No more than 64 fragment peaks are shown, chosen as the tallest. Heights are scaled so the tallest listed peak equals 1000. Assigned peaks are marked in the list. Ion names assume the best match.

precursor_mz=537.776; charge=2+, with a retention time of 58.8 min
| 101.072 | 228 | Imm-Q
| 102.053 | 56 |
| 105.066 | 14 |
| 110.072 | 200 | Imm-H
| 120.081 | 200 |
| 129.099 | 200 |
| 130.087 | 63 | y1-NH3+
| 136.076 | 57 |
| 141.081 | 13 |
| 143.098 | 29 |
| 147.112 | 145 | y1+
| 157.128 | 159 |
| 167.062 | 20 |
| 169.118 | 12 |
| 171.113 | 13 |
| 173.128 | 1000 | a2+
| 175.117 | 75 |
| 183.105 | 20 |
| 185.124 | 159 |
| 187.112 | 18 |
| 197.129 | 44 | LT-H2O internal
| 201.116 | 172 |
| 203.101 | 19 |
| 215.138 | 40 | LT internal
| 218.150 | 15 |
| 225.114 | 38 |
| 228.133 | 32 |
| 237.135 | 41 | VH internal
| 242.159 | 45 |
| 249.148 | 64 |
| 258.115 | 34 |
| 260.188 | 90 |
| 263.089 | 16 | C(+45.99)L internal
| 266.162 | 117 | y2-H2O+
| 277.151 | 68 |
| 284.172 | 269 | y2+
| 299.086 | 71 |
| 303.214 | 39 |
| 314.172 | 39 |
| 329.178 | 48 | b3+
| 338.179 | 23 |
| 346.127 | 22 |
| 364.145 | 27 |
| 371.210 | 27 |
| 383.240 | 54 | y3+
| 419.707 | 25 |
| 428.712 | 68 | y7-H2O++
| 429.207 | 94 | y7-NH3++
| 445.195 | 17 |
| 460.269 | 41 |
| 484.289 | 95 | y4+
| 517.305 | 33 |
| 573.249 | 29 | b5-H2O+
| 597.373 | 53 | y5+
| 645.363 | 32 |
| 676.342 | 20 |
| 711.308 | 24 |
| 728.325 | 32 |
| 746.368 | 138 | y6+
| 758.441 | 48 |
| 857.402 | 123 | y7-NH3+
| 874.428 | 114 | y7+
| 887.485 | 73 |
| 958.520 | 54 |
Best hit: SIQC(+45.99)LTVHK, probability 0.99
PTMs: methylthio (MMTS) blocking on C4
Chemical formula: C45H79N13O13S2
Calculated mass: 1073.5362 Da
Matched intensity: 57%
Bond coverage: 7 of 8
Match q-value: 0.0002
Protein's organism: Gallus gallus
Precursor neutral mass: 1073.537 Da
Residues whose order the peaks leave open: S1-I2

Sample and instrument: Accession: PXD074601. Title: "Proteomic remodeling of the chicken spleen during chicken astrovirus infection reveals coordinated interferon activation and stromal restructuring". The sample derives from Gallus gallus. Conditions of this sample: strain: specific-pathogen-free White Leghorn; material: spleen; time: 4 days post-infection. The protein sample was treated with trypsin for digestion. Instrument of acquisition: Q Exactive.